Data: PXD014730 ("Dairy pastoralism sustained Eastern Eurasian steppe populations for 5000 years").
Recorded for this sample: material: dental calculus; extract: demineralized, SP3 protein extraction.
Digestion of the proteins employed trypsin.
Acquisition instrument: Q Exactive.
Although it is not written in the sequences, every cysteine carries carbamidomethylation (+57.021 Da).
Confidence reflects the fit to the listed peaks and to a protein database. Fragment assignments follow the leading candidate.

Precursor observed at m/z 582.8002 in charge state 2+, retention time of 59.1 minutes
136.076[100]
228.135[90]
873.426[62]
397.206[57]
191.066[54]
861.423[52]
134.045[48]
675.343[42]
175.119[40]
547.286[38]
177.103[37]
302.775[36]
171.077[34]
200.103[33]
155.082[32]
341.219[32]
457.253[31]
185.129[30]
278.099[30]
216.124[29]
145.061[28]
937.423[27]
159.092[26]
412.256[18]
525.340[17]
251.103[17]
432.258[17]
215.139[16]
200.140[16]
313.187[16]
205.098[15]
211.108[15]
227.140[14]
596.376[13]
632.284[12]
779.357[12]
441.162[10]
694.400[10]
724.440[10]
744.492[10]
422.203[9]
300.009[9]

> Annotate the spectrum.
- y1, 134.045
- y2, 191.066
- y3, 278.099
- y4, 441.162
- b2, 228.135
- b3, 341.219
- b4, 412.256
- b5, 525.340
- b6, 596.376
- b7, 724.440
- b2-NH3, 211.108
- a2, 200.140
- int(QIA), 313.187
- imm. Y, 136.076

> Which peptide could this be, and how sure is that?
  VQIALAQYSGD 99%

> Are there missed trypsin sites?
The peptide contains none.

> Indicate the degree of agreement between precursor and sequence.
Using the theoretical m/z of 582.7984, one obtains an error of +3.1 ppm.

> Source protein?
Collagen alpha-1(XII) chain (COL12A1, Q99715), residues 1236 to 1246.

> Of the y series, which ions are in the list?
y1, y2, y3 and y4.